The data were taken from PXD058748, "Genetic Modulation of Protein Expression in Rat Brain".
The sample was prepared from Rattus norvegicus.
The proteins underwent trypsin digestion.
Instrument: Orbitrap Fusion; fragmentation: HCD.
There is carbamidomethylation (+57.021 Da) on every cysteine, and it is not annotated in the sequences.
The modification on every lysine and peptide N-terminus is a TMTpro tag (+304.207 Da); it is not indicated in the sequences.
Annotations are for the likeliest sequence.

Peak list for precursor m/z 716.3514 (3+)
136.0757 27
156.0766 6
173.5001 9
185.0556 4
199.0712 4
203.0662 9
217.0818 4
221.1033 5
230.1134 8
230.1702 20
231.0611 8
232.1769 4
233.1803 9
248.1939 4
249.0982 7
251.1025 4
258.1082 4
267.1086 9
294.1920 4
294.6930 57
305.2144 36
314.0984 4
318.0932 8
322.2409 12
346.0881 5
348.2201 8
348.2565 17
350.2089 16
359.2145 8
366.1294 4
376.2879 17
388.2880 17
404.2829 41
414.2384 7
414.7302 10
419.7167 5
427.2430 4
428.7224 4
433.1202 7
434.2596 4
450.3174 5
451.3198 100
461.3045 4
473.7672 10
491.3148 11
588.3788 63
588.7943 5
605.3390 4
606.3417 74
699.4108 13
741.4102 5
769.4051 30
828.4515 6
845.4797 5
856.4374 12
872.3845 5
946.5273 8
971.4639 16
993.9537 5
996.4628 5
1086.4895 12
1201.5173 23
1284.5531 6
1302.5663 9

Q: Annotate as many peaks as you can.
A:
mz,ion
451.3198,y1
588.3788,y2
294.6930,y2^2
359.2145,y3^2
845.4797,y4
946.5273,y5
473.7672,y5^2
588.7943,y7^2
872.3845,y12^2
404.2829,b1
491.3148,b2
606.3417,b3
769.4051,b4
856.4374,b5
971.4639,b6
1086.4895,b7
1201.5173,b8
1302.5663,b9
699.4108,y3-18
350.2089,y3-18^2
828.4515,y4-17
414.2384,y4-18^2
414.7302,y4-17^2
1284.5531,b9-18
376.2879,a1
741.4102,a4
185.0556,internal-SD-18
199.0712,internal-DT-18
203.0662,internal-SD
217.0818,internal-DT
230.1134,internal-TQ
231.0611,internal-DD
249.0982,internal-EH-18
251.1025,internal-YS
258.1082,internal-QE
267.1086,internal-EH
318.0932,internal-SDD
346.0881,internal-DDD
366.1294,internal-SDY
433.1202,internal-SDDD
136.0757,imm(Y)
305.2144,tag ion

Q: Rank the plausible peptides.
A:
* VSDYSDDDTQEHK: 0.99

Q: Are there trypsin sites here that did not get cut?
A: Missed sites: 0.